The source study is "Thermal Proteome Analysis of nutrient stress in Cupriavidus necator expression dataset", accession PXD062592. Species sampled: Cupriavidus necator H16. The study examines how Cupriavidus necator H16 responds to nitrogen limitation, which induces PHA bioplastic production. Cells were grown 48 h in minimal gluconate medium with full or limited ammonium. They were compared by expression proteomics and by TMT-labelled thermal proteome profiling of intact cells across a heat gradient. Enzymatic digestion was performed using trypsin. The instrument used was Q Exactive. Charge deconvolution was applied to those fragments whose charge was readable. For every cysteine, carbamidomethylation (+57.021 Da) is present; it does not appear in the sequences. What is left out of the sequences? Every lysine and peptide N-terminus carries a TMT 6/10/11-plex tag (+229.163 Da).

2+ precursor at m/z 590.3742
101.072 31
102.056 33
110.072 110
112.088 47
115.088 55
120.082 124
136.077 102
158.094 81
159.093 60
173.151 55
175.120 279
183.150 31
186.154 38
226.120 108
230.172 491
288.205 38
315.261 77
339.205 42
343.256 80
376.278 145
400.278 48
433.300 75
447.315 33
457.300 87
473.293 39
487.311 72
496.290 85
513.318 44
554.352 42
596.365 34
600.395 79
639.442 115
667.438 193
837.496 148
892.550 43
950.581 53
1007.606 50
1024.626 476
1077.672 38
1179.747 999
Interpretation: LGGPLPQLR
Match confidence: secure, 99%
Mods: only the fixed ones
Elemental formula: C51[13C]4H95N14[15N]O13
Precursor error: +0.0 ppm
Explained intensity: 62%
Bonds covered: 7 of 8
From protein: 2-dehydro-3-deoxy-phosphogluconate aldolase (eda, Q0K1X1)
Position in protein: 149-157
Organism: Cupriavidus necator
Precursor neutral mass: 1178.734 Da
Peptide ends: one end was not made by the enzyme
Stretches of unproven order: P6-Q7
Assignments:
- 175.120: y_1
- 288.205: y_2
- 513.318: y_4
- 837.496: y_8
- 343.256: b_1
- 400.278: b_2
- 457.300: b_3
- 554.352: b_4
- 667.438: b_5
- 892.550: b_7
- 158.094: y_1-17
- 496.290: y_4-17
- 315.261: a_1
- 639.442: a_5
- 1179.747: precursor
- 339.205: int LPQ
- 101.072: imm. Q
- 112.088: imm. R-17
- 230.172: intact tag